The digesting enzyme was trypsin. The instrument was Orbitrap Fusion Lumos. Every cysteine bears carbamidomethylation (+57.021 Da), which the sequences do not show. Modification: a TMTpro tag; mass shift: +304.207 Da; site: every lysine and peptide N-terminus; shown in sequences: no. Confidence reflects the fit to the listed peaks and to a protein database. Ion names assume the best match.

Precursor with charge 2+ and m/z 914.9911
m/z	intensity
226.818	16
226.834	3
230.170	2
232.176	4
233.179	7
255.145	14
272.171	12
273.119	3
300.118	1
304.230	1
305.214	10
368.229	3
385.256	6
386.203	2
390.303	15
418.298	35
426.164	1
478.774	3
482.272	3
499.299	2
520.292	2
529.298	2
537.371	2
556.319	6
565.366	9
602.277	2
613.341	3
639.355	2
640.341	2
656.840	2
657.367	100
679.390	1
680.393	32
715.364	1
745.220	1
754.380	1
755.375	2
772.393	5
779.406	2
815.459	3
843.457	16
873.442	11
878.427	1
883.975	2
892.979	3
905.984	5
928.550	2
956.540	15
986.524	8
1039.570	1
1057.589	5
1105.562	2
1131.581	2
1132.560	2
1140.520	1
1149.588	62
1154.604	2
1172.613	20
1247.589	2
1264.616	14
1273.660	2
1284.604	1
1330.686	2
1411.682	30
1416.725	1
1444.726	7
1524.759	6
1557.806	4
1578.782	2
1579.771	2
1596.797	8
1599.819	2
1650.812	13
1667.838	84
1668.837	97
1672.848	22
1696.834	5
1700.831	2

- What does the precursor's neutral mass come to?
  1827.968 Da, i.e. (m/z − 1.00728) × 2.

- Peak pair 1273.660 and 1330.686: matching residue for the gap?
  The gap is 57.026, which matches glycine (G), residue mass 57.021.

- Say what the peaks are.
  272.171 y2, 385.256 y3, 499.299 y4, 556.319 y5, 657.367 y6, 772.393 y7, 873.442 y8, 986.524 y9, 1149.588 y10, 1264.616 y11, 1411.682 y12, 418.298 b1, 565.366 b2, 680.393 b3, 843.457 b4, 956.540 b5, 1057.589 b6, 1172.613 b7, 1273.660 b8, 1330.686 b9, 1444.726 b10, 1557.806 b11, 255.145 y2-NH3, 368.229 y3-NH3, 482.272 y4-NH3, 639.355 y6-H2O, 640.341 y6-NH3, 754.380 y7-H2O, 1131.581 y10-H2O, 1132.560 y10-NH3, 1247.589 y11-NH3, 1039.570 b6-H2O, 1154.604 b7-H2O, 390.303 a1, 537.371 a2, 815.459 a4, 928.550 a5, 1416.725 a10, 905.984 prec-H2O²⁺, 273.119 internal-TGN, 386.203 internal-TGNL, 426.164 internal-FDY, 305.214 tag ion

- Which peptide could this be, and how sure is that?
  LFDYLTDTGNLPR
Estimated probability: 99%
Not ruled out: none

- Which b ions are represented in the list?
  b1, b2, b3, b4, b5, b6, b7, b8, b9, b10 and b11.